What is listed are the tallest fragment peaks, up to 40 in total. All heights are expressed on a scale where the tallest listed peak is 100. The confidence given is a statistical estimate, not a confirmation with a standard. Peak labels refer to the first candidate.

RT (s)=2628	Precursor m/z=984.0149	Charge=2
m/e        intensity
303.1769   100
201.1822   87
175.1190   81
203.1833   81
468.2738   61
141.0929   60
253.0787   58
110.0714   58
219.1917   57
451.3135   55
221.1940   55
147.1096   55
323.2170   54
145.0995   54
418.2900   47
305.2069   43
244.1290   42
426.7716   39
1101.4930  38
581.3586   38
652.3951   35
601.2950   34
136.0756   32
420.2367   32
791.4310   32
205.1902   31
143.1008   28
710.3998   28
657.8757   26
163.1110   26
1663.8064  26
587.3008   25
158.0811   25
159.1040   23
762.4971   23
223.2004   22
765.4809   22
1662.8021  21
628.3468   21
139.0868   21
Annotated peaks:
136.0756 → imm(Y)
175.1190 → y1
303.1769 → y2
468.2738 → b1
581.3586 → b2
652.3951 → b3
765.4809 → b4
1101.4930 → y10
Candidate: (+304.21)-YLALTPSPAMEADQR, confident, 99%
Calculated monoisotopic mass: 1966.0137 Da | Error: +0.8 ppm | Intensity explained: 24% | Bonds covered: 7 of 14 | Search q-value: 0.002 | Stretches of unproven order: P6-D13

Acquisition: Sample source (organism): Penaeus vannamei. Experimental condition: material: hepatopancreas; treatment: white spot syndrome virus infection; time: 12 h post infection. Proteolysis: trypsin. MS/MS acquired on Q Exactive HF.